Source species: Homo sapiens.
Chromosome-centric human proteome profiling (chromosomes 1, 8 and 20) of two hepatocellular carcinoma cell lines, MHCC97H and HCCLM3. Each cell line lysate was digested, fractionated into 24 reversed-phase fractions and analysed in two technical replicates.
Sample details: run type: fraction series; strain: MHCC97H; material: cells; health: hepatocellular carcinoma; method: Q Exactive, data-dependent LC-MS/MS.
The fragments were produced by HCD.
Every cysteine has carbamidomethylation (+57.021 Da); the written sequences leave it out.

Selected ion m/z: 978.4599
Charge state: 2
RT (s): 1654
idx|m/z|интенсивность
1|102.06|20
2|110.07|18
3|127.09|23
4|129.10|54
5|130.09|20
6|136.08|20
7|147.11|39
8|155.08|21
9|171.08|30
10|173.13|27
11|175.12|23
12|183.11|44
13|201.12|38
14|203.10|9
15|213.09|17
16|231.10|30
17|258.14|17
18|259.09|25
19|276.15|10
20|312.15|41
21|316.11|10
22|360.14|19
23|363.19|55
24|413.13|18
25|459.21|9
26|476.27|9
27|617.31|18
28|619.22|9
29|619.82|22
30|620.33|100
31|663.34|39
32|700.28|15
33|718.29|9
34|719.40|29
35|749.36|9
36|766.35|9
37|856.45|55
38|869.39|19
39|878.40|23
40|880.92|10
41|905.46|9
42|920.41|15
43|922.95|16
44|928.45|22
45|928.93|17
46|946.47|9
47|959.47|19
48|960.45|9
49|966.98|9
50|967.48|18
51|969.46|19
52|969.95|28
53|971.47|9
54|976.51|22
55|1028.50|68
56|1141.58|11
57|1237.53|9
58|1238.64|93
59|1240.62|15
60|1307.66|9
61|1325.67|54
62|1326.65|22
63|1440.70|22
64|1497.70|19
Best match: VTEEGDSPLGDHVGSLSEK - 0.99
Modifications: none; Calculated monoisotopic mass: 1954.9120 Da; Matched intensity: 78%; Protein's organism: Homo sapiens; Neutral mass: 1954.905 Da
Peaks accounted for: 147.11: y1+; 276.15: y2+; 363.19: y3+; 476.27: y4+; 620.33: y6+; 719.40: y7+; 856.45: y8+; 971.47: y9+; 1028.50: y10+; 1141.58: y11+; 1238.64: y12+; 619.82: y12++; 1325.67: y13+; 663.34: y13++; 1440.70: y14+; 1497.70: y15+; 749.36: y15++; 878.40: y17++; 928.93: y18++; 201.12: b2+; 459.21: b4+; 718.29: b7+; 1237.53: b12+; 129.10: y1-H2O+; 130.09: y1-NH3+; 258.14: y2-H2O+; 1307.66: y13-H2O+; 869.39: y17-H2O++; 920.41: y18-NH3++; 183.11: b2-H2O+; 312.15: b3-H2O+; 700.28: b7-H2O+; 173.13: a2+; 969.46: precursor-H2O++; 969.95: precursor-NH3++; 203.10: TE-CO internal; 213.09: TE-H2O internal; 231.10: TE internal; 259.09: EE internal; 316.11: EEG internal; 360.14: TEE internal; 102.06: imm. E; 110.07: imm. H